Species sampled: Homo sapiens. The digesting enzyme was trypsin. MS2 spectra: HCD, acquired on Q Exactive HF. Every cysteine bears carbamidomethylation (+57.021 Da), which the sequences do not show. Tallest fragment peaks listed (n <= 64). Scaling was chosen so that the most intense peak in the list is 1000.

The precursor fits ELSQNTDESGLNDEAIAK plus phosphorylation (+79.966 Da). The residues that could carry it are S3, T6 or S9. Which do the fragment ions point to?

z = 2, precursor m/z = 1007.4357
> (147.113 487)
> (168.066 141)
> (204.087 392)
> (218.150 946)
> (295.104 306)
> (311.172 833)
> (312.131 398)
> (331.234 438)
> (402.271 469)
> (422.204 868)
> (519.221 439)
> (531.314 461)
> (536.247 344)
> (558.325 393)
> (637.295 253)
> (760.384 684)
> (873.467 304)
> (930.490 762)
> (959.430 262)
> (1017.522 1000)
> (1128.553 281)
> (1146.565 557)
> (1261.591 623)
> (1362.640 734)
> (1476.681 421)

The location is S3: ELS[Phospho]QNTDESGLNDEAIAK. Evidence: y13 at 1362.640 and y14 at 1476.681. Fits S3. Does not fit T6. Ion evidence (y10 at 1017.522, y12 at 1261.591 and y13 at 1362.640) fits S3, not S9.

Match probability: 0.99
Fragment ions:
* 1017.52 = y10
* 218.15 = y2
* 930.49 = y9
* 1362.64 = y13
* 760.38 = y7
* 1261.59 = y12
* 1146.57 = y11
* 147.11 = y1
* 402.27 = y4
* 531.31 = y5
* 331.23 = y3
* 1476.68 = y14
* 873.47 = y8
* 1128.55 = y11-H2O